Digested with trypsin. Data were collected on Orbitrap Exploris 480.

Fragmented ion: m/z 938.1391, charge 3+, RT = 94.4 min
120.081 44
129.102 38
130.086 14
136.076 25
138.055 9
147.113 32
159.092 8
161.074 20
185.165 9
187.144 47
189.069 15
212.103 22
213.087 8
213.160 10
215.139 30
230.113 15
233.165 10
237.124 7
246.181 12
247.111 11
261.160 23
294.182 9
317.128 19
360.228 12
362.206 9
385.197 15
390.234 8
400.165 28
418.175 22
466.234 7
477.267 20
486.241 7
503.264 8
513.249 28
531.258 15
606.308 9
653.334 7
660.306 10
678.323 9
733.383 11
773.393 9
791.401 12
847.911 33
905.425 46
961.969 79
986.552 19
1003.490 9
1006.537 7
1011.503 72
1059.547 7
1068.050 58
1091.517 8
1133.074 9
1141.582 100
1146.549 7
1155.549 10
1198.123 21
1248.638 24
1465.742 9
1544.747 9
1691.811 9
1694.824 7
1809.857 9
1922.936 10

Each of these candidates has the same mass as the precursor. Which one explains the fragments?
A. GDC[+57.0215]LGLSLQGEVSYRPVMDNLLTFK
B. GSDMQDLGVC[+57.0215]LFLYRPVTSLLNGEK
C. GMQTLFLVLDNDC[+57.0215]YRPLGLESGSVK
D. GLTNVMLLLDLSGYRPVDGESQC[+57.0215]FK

Answer: C (GMQTLFLVLDNDC[+57.0215]YRPLGLESGSVK). Counting the matched b and y ions gives 2 for A, 1 for B, 25 for C and 2 for D.

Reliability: confident
Ion assignments:
- 1141.582: y20++
- 961.969: y17++
- 1011.503: y18++
- 1068.050: y19++
- 187.144: internal TL-CO
- 905.425: y16++
- 120.081: Imm-F
- 129.102: y1-H2O
- 847.911: y15++
- 147.113: y1
- 215.139: internal TL
- 513.249: b5-H2O
- 400.165: b4-H2O
- 136.076: Imm-Y
- 1248.638: y22++
- 261.160: internal LF
- 418.175: b4
- 212.103: internal QT-H2O
- 1198.123: y21++
- 161.074: a2
- 477.267: y5
- 986.552: y10
- 317.128: b3
- 531.258: b5
- 189.069: b2
- 230.113: internal QT
- 130.086: y1-NH3
- 246.181: y2
- 360.228: internal FLV
- 791.401: b7
- 733.383: y13++
- 233.165: internal LF-CO
- 1922.936: y17
- 213.160: internal LV
- 1133.074: y20-NH3++
- 185.165: internal LV-CO
- 362.206: internal TLF
- 678.323: b6
- 1465.742: y13
- 606.308: y6
- 773.393: b7-H2O
- 1809.857: y16
- 390.234: y4
- 503.264: a5
- 1694.824: y15